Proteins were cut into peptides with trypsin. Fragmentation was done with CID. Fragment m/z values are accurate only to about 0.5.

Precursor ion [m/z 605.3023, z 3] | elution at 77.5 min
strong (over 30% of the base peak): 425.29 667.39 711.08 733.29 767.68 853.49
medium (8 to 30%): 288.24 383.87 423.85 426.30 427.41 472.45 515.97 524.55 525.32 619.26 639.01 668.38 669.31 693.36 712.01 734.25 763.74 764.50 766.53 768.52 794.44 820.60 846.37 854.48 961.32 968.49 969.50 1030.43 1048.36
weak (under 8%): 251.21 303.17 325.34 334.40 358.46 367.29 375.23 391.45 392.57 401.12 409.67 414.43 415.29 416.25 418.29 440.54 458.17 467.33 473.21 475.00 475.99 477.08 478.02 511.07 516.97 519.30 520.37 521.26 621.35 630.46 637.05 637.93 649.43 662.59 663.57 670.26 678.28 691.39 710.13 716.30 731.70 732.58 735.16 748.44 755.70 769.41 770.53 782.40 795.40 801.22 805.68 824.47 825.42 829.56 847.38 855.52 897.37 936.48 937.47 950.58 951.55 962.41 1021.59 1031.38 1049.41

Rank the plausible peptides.
RM[+15.9949]ADENLDSVEIHLR
Match confidence: 0.99

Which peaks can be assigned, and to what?
* 288.24 = y2
* 375.23 = b3
* 383.87 = y6²⁺
* 423.85 = b7²⁺
* 425.29 = y3
* 427.41 = y7²⁺
* 619.26 = b5
* 639.01 = b11²⁺
* 667.39 = y5
* 668.38 = y5+i
* 716.30 = b6-NH3
* 733.29 = b6
* 734.25 = b6+i
* 748.44 = y6-H2O
* 763.74 = b13²⁺
* 766.53 = y6
* 820.60 = b14²⁺ or y14-H2O²⁺
* 846.37 = b7
* 847.38 = b7+i
* 853.49 = y7
* 854.48 = y7+i
* 961.32 = b8
* 962.41 = b8+i
* 968.49 = y8
* 969.50 = y8+i
* 1030.43 = b9-H2O
* 1048.36 = b9
* 1049.41 = b9+i

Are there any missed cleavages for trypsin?
n = 1; after R1.

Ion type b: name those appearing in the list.
b3, b5, b6, b7, b8, b9, b11 and b13.

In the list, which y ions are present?
y2, y3, y5, y6, y7 and y8.

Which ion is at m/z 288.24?
The ion y2 accounts for m/z 288.24: the last 2 residues (LR), charge 1+.